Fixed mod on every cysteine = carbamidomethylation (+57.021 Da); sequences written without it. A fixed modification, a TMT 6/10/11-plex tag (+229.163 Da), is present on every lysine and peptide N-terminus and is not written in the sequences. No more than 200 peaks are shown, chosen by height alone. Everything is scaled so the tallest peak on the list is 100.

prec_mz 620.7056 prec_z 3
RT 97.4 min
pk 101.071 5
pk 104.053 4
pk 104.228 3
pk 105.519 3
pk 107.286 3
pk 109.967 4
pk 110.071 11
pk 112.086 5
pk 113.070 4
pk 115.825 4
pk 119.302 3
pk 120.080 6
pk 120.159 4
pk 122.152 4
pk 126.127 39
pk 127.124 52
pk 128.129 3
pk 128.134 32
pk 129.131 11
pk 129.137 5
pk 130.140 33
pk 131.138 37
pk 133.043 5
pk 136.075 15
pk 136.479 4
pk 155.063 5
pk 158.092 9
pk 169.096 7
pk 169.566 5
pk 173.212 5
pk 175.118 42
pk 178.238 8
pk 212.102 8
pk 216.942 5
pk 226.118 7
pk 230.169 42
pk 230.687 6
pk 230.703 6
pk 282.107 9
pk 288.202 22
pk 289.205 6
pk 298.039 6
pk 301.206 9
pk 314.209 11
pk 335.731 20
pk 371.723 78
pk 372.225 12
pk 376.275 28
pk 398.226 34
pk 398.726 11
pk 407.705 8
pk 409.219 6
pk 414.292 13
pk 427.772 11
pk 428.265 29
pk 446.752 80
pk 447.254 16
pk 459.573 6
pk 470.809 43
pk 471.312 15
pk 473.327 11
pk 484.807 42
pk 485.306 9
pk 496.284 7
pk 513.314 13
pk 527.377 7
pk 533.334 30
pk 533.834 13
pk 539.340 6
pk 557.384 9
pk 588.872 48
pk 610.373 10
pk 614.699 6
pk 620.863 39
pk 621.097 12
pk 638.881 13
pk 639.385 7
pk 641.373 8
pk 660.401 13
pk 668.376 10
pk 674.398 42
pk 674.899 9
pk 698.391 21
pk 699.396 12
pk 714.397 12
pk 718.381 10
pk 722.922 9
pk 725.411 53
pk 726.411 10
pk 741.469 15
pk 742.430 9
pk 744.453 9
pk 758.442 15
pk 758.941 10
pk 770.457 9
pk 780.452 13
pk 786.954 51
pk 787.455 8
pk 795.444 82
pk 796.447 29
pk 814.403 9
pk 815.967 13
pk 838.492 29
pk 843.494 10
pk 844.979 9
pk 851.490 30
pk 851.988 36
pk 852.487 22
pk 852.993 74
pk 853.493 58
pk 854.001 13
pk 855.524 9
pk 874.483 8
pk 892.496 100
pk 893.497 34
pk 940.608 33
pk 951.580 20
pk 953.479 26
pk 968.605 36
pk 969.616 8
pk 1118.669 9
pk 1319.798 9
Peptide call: ALGRDLLPPGGAPAGLR (99%)
Modifications: only the fixed ones
Elemental formula: C80[13C]4H143N24[15N]O22
Matched intensity: 65%
Bond coverage: 15 of 16
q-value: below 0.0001
From protein: Amidohydrolase-related domain-containing protein (DPYS, A0ABI7YJM2)
Residues: 34-50
Residues the ladder does not order: G3-R4
Fragment assignments:
ion	m/z
y1 +R	175.118
y2 +L	288.202
y5 +PAG	513.314
y7 +GA	641.373
y8 +G	698.391
y9 +P	795.444
y9 2+	398.226
y10 +P	892.496
y10 2+	446.752
y12 +LL	1118.669
y16 2+	780.452
b1 +A	301.206
b2 +L	414.292
b4 2+ +GR	314.209
b5 2+ +D	371.723
b6 +L	855.524
b6 2+	428.265
b7 +L	968.605
b7 2+	484.807
b8 2+ +P	533.334
b10 2+ +PG	610.373
b11 2+ +G	638.881
b12 2+ +A	674.398
b13 2+ +P	722.922
b14 2+ +A	758.442
b15 2+ +G	786.954
b16 2+ +L	843.494
y1-NH3	158.092
y5-NH3	496.284
b5-NH3	725.411
b6-NH3	838.492
b7-NH3	951.580
a7	940.608
precursor-H2O 3+	614.699
int. AP	169.096
int. PGG	212.102
int. GAP	226.118
R-NH3 immonium	112.086
intact tag	230.169
tag reporter	126.127
tag reporter	127.124
tag reporter	128.129
tag reporter	128.134
tag reporter	129.131
tag reporter	129.137
tag reporter	130.140
tag reporter	131.138
y2 isotope	289.205
b5 2+ isotope	372.225
y9 2+ isotope	398.726
y10 2+ isotope	447.254
b7 2+ isotope	485.306
b8 2+ isotope	533.834
b11 2+ isotope	639.385
b12 2+ isotope	674.899
y8 isotope	699.396
b5-NH3 isotope	726.411
b14 2+ isotope	758.941
b15 2+ isotope	787.455
y9 isotope	796.447
y10 isotope	893.497
b7 isotope	969.616

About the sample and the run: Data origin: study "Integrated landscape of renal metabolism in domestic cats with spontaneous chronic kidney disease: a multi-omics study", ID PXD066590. Organism of origin: Felis catus. Sample conditions: material: kidney cortex. Protein digestion was performed with trypsin. Spectra were acquired on Orbitrap Fusion Lumos.